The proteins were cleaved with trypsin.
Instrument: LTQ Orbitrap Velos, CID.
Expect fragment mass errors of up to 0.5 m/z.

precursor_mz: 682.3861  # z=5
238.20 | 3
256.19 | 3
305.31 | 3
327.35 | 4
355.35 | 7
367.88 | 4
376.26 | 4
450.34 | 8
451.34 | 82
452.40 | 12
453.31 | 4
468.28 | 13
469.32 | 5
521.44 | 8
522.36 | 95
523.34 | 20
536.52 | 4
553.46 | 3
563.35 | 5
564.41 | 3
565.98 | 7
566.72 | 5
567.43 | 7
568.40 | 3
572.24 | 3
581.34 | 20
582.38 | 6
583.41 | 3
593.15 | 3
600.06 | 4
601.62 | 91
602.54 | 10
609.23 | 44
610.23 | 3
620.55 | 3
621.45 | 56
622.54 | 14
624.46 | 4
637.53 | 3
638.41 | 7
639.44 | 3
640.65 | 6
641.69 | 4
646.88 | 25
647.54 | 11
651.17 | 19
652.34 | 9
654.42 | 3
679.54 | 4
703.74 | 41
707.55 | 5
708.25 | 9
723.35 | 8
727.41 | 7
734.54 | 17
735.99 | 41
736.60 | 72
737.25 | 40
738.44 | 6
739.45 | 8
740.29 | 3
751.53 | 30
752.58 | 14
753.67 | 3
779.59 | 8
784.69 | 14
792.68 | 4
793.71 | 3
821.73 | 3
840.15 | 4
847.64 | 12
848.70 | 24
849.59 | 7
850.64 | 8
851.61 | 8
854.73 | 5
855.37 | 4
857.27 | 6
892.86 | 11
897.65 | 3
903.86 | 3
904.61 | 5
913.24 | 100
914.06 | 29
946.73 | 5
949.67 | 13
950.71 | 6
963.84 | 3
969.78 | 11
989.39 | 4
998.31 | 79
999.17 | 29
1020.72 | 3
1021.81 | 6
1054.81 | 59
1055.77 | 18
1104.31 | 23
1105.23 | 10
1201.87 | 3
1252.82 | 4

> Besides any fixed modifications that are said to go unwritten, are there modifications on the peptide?
Yes, list an iTRAQ 8-plex tag on the N-terminus, oxidation on M7 and an iTRAQ 8-plex tag on K26.

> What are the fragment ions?
| m/z | ion |
|---|---|
| 451.34 | y1 +K(+304.21) |
| 522.36 | y2 +A |
| 621.45 | y3 +V |
| 734.54 | y4 +I |
| 847.64 | y5 +L |
| 946.73 | y6 +V |
| 1201.87 | y9 +PSA |
| 651.17 | y10(2+) +V |
| 735.99 | y12(2+) +GL |
| 792.68 | y13(2+) +L |
| 779.59 | y19(3+) |
| 376.26 | b1 +(+304.21)-A |
| 739.45 | b4 +FSE |
| 784.69 | b11(2+) |
| 913.24 | b13(2+) +QE |
| 969.78 | b14(2+) +L |
| 998.31 | b15(2+) +G |
| 1054.81 | b16(2+) +L |
| 1104.31 | y18(2+) or b17(2+) |
| 452.40 | y1 isotope |
| 622.54 | y3 isotope |
| 740.29 | b4 isotope |

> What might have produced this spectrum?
{"(+304.21)-AFSEADM(+15.99)ERPLQELGLVPSAVLIVAK(+304.21)": 0.99}